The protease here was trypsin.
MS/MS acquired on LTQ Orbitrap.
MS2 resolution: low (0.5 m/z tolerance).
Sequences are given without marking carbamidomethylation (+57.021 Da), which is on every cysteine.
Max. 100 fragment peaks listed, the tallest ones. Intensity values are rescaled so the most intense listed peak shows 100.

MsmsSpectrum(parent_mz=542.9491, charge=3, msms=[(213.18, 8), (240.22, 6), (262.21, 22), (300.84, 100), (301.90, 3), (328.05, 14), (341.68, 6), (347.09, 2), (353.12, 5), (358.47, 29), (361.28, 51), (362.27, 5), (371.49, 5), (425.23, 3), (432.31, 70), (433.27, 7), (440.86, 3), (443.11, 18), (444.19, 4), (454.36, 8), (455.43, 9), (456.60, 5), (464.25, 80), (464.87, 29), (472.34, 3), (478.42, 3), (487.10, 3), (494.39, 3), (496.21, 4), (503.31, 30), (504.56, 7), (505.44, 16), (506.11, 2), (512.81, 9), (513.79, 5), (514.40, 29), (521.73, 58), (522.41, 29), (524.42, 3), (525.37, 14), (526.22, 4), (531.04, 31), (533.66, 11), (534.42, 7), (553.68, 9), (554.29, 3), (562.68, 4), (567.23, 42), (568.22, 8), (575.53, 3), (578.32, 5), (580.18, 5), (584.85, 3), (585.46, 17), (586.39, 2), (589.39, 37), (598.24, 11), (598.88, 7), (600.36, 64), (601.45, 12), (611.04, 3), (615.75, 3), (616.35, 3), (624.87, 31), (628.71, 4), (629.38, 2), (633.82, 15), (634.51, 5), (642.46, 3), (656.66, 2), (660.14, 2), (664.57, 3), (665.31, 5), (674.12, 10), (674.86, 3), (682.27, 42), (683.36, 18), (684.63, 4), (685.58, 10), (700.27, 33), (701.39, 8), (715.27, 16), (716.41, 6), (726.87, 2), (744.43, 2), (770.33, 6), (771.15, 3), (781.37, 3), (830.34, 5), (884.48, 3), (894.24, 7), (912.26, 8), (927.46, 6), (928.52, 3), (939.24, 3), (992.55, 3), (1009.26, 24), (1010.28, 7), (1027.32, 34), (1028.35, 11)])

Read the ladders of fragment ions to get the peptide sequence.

The precursor m/z of 542.9491 at charge 3+ translates to a neutral mass of 1625.825 Da.

y fragments, read from the C-terminus, starting with one water and one proton (19.018):
y2 262.21: +243.19 = maybe D + K/Q, or E + N, or G + W, or R + S; order not shown
y3 361.28: +99.07 = V
y4 432.31: +71.03 = A
y5 503.31: +71.00 = A
y6 600.36: +97.05 = P
y7 715.27: +114.91 = D
y8 830.34: +115.07 = D
y9 927.46: +97.12 = P
Intact peptide (MH+) less the final y ion: 699.37 = an unassigned stretch

b ladder, starting at 1.007 for a proton, read from the N-terminus:
b 472.34: +471.33 = an unassigned stretch
b 585.46: +113.12 = L/I
b 700.27: +114.81 = D

These singly charged ions give only part of the sequence: <gap 471.33>LDPDDPAAV<gap 243.19>. L is written for L/I.

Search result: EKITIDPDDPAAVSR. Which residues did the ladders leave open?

EKIT weighs 471.269, for the gap of 471.33.
SR weighs 243.133, for the gap of 243.19.
Whole peptide: calculated 1625.826 Da, measured 1625.825.

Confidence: confident
Identified fragments: 262.21 [y2]; 300.84 [y6²⁺]; 358.47 [y7²⁺]; 361.28 [y3]; 362.27 [y3+i]; 432.31 [y4]; 433.27 [y4+i]; 455.43 [y9-H2O²⁺]; 464.25 [y9²⁺]; 472.34 [b4]; 503.31 [y5]; 505.44 [b9-H2O²⁺]; 512.81 [y10-H2O²⁺]; 514.40 [b9²⁺]; 521.73 [y10²⁺]; 578.32 [y11²⁺]; 585.46 [b5]; 586.39 [b5+i]; 589.39 [b11-H2O²⁺]; 598.24 [b11²⁺]; 600.36 [y6]; 601.45 [y6+i]; 624.87 [b12-H2O²⁺]; 633.82 [b12²⁺]; 685.58 [y13²⁺]; 700.27 [b6]; 701.39 [b6+i]; 715.27 [y7]; 716.41 [y7+i]; 726.87 [b14²⁺]; 830.34 [y8]; 927.46 [y9]; 928.52 [y9+i]